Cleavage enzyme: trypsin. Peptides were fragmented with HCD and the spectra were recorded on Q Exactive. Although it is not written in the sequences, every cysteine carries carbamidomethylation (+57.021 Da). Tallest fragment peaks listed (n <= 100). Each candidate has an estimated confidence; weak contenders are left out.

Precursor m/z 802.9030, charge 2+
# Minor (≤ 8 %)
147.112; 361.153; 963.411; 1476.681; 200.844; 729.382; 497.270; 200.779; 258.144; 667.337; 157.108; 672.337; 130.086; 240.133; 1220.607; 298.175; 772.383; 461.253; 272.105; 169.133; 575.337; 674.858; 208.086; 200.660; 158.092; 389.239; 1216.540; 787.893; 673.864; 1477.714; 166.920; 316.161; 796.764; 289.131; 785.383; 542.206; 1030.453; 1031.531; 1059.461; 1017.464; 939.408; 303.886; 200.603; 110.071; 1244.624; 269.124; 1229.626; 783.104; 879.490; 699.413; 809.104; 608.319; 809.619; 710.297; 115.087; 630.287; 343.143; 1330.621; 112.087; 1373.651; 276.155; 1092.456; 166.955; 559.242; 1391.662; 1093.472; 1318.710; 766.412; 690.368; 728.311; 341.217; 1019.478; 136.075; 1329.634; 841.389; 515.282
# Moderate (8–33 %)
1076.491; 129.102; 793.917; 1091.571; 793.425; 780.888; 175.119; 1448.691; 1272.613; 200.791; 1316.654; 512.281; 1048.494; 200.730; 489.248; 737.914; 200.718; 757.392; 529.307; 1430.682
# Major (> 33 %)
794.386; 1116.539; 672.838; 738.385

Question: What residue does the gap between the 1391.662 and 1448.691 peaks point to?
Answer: The interval measures 57.029 and matches glycine (G), residue mass 57.021.

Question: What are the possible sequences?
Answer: RGSLCATCGLPVTGR
Estimated probability: 0.99
Other contenders: none close

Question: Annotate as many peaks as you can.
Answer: precursor-NH3++ (794.386), b10 (1076.491), y1 (175.119), y14 (1448.691), b12 (1272.613), y5-NH3 (512.281), a10 (1048.494), y5 (529.307), b14 (1430.682), int. SLC (361.153), b9 (963.411), int. GSL (258.144), y1-H2O (157.108), int. GSL-H2O (240.133), int. PVT (298.175), y1-NH3 (158.092), y3-NH3 (316.161), y10 (1031.531), b10-NH3 (1059.461), a12 (1244.624), y7 (699.413), int. SLC-H2O (343.143), immonium R-NH3 (112.087), b13 (1373.651), y13 (1391.662)

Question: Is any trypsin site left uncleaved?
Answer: Cleavage did not occur after R1; the total is 1.

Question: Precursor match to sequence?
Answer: The calculated m/z is 802.9034, so the error is -0.5 ppm.

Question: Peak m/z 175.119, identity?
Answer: m/z: 175.119 | Ion: y1 | Description: the last residue (R), charge 1+

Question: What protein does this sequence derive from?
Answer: Transforming growth factor beta-1-induced transcript 1 protein (TGFB1I1, O43294), residues 401 to 415.